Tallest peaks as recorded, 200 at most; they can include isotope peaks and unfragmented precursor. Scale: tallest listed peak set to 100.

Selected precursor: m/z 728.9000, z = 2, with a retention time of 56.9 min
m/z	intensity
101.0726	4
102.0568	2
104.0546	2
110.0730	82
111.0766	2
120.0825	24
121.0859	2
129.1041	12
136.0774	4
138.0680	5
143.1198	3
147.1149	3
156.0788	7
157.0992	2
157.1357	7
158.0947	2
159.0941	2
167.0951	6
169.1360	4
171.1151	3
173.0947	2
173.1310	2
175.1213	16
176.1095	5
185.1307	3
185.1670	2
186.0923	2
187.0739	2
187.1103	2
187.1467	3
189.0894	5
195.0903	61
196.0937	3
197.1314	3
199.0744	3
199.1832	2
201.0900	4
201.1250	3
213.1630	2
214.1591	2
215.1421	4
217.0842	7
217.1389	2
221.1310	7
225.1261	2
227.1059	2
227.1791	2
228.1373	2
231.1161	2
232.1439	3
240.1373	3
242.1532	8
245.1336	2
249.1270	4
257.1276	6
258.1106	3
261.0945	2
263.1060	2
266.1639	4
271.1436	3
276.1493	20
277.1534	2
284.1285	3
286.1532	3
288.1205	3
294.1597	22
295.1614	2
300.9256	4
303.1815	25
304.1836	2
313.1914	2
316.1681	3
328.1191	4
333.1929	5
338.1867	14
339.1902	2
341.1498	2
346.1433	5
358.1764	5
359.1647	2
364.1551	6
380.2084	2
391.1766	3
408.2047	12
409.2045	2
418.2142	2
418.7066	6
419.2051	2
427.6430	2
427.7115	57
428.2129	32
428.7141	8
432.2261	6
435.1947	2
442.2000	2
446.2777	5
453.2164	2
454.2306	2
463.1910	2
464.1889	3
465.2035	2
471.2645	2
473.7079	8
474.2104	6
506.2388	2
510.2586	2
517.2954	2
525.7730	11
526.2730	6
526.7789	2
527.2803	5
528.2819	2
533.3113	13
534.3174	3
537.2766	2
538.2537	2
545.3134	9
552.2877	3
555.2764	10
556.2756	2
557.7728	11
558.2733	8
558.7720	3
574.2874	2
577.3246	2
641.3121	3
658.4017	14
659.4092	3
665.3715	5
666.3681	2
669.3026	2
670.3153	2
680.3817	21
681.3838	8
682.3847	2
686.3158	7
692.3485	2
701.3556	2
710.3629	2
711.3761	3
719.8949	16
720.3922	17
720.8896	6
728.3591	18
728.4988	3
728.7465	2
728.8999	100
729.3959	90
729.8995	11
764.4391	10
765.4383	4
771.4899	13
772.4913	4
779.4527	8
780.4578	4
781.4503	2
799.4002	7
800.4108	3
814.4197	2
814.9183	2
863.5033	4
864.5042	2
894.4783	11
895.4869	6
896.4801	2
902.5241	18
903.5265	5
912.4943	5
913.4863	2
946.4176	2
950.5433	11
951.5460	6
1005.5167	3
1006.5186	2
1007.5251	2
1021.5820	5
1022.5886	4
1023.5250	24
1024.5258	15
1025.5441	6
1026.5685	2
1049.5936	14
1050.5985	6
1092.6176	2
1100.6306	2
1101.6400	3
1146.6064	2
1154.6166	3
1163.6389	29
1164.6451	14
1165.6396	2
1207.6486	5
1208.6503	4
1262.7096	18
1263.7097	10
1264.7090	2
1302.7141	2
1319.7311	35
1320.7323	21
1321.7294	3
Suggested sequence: HGVNFMILLEQR
Confidence: very high
Alternatives: none
Modified residues: none; Calculated mass: 1455.7657 Da; Explained intensity: 58%; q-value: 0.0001
Labelled peaks: 101.0726 = imm(Q); 102.0568 = imm(E); 104.0546 = imm(M); 110.0730 = imm(H); 111.0766 = imm(H) isotope; 120.0825 = imm(F); 121.0859 = imm(F) isotope; 129.1041 = int(GV-CO); 157.0992 = int(GV); 158.0947 = y1-NH3; 167.0951 = a2; 175.1213 = y1; 195.0903 = b2; 196.0937 = b2 isotope; 199.1832 = int(IL-CO); 217.1389 = int(MI-CO); 227.1791 = int(IL); 245.1336 = int(MI); 258.1106 = int(EQ); 266.1639 = a3; 271.1436 = int(GVN); 276.1493 = b3-H2O; 277.1534 = b3-H2O isotope; 286.1532 = y2-NH3; 294.1597 = b3; 295.1614 = b3 isotope; 303.1815 = y2; 304.1836 = y2 isotope; 380.2084 = a4; 391.1766 = b4-NH3; 408.2047 = b4; 409.2045 = b4 isotope; 418.2142 = int(GVNF); 432.2261 = y3; 527.2803 = a5; 528.2819 = a5 isotope; 545.3134 = y4; 555.2764 = b5; 556.2756 = b5 isotope; 658.4017 = y5; 659.4092 = y5 isotope; 686.3158 = b6; 719.8949 = precursor-H2O^2+; 720.3922 = precursor-NH3^2+; 720.8896 = precursor-NH3^2+ isotope; 728.8999 = precursor^2+; 729.3959 = precursor^2+ isotope; 729.8995 = precursor^2+ 2nd isotope; 771.4899 = y6; 772.4913 = y6 isotope; 799.4002 = b7; 800.4108 = b7 isotope; 894.4783 = b8-H2O; 895.4869 = b8-H2O isotope; 902.5241 = y7; 903.5265 = y7 isotope; 912.4943 = b8; 1049.5936 = y8; 1050.5985 = y8 isotope; 1146.6064 = y9-NH3; 1154.6166 = b10; 1163.6389 = y9; 1164.6451 = y9 isotope; 1165.6396 = y9 2nd isotope; 1262.7096 = y10; 1263.7097 = y10 isotope; 1264.7090 = y10 2nd isotope; 1302.7141 = y11-NH3; 1319.7311 = y11; 1320.7323 = y11 isotope; 1321.7294 = y11 2nd isotope

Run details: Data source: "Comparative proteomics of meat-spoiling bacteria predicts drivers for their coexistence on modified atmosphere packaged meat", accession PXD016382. The peptides result from digestion with trypsin. Mass spectrometer Q Exactive HF-X, fragmentation HCD.